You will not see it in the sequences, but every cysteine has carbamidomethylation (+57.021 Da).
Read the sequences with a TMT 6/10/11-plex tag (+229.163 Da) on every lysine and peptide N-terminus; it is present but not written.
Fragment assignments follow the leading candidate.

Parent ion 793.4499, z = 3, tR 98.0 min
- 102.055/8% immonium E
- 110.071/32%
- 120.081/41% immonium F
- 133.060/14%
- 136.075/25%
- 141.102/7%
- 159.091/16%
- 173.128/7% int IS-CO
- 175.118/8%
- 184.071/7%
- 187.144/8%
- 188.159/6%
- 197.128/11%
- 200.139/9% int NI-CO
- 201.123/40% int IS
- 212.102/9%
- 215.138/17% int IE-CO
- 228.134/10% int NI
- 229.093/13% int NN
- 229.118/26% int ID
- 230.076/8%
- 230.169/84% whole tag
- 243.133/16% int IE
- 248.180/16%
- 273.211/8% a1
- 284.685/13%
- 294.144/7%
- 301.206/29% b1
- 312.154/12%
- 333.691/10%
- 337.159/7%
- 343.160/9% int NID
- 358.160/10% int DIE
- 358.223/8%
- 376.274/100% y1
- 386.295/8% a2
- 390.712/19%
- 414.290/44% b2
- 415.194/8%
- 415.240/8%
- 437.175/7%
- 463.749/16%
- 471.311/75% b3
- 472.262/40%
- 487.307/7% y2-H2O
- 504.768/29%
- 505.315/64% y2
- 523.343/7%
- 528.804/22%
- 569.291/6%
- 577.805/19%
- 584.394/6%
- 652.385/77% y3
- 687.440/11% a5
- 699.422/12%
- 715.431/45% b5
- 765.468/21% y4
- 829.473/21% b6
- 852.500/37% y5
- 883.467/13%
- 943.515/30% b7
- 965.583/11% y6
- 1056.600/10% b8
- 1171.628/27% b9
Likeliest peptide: AIGPFNNIDIEISLFEK (confidence 99%)
Calculated mass: 2377.3299 Da | Error: -0.8 ppm | Share of listed intensity explained: 68% | Cleavages seen: 14 of 16 | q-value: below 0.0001 | Protein: Structural maintenance of chromosomes flexible hinge domain-containing protein 1 (Smchd1, Q6P5D8) | Location: 367-383 | Neutral mass: 2377.328 Da | Residues whose order the peaks leave open: P4-F5, I10-E11

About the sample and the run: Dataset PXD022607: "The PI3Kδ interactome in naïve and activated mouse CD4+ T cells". The sample derives from Mus musculus. Experimental condition: material: CD4+ T cell blasts; extract: streptavidin affinity purification; mixed: p110δ-AviTag vs control pull-down, unstimulated vs TCR-stimulated. Digestion enzyme: trypsin. Instrument: Q Exactive Plus; fragmentation: HCD.